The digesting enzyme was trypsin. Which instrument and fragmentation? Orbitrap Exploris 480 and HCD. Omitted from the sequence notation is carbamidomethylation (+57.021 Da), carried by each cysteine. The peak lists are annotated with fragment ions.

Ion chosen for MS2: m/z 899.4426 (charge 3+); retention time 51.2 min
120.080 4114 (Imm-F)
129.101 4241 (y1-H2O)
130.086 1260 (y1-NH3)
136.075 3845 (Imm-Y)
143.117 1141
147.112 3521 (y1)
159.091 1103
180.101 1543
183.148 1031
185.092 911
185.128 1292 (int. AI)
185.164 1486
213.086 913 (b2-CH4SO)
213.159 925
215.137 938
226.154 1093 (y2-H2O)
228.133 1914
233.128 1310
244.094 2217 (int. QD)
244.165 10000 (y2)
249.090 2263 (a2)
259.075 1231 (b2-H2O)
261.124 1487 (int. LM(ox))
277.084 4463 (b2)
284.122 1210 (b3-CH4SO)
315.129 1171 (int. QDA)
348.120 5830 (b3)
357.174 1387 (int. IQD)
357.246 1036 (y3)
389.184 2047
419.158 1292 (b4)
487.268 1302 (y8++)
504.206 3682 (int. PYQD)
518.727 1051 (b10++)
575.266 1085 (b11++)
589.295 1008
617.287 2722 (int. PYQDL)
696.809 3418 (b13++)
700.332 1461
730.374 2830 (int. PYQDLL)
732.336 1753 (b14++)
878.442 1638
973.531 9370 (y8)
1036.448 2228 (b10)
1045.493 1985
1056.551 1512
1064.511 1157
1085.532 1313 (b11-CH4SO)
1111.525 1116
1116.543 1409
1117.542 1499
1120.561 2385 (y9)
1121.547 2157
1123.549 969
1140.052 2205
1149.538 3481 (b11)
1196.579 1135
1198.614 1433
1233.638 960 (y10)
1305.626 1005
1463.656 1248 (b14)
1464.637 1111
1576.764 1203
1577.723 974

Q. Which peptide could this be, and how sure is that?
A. M(ox)EAAGADRFAIQDALM(ox)PYQDLLPK (99%)

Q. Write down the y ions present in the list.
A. y1, y2, y3, y8, y9 and y10.